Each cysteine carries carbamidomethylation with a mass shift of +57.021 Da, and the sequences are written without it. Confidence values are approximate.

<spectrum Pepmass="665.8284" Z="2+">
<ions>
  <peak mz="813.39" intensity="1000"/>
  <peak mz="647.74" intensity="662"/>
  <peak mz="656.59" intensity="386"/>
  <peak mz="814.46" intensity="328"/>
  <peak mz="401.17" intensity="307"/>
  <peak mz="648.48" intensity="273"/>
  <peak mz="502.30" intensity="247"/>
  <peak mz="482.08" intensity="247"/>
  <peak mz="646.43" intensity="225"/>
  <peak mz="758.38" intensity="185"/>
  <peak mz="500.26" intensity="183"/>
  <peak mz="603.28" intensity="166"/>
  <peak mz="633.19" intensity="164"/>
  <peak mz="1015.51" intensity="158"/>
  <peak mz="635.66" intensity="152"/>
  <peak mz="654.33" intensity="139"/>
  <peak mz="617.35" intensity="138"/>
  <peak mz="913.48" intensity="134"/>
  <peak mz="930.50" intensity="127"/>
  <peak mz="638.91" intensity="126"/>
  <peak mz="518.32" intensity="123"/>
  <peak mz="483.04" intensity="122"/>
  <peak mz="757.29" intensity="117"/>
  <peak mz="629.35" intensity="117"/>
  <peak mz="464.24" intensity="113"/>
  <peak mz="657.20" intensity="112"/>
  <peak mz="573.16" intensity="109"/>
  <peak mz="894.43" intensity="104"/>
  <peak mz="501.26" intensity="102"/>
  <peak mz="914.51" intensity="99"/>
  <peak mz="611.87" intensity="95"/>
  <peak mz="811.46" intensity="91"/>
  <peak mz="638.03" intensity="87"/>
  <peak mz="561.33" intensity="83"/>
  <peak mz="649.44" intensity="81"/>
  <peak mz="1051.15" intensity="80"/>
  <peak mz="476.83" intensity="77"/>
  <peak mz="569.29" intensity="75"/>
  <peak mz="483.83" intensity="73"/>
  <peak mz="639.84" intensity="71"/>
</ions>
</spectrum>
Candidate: EGETTPLTTPER - 99%
Mods: none
Elemental formula: C55H91N15O23
Calculated monoisotopic mass: 1329.6412 Da
Precursor mass error: +0.8 ppm
Matched intensity: 43%
Cleavages seen: 6 of 11
From protein: Uncharacterized protein (KP509_12G082700, A0A8T2TKM8)
Location: 47-58
Species: Ceratopteris richardii
Precursor neutral mass: 1329.642 Da
Order taken from the database: E1-E3, P6-L7, P10-R12
Fragment matches:
401.17: y3
500.26: b5-H2O
502.30: y4
518.32: b5
603.28: y5
656.59: p-H2O++
813.39: y7
814.46: y7 iso1
914.51: y8
930.50: b9
1015.51: y9

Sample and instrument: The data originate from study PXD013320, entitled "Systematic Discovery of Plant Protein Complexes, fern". Source organism: Ceratopteris richardii. Recorded for this sample: run type: fraction series; material: frond extract; extract: native extract, size exclusion chromatography. The digest was prepared with trypsin. Run on Orbitrap Fusion. Low-resolution MS/MS; allow 0.5 m/z on fragment masses.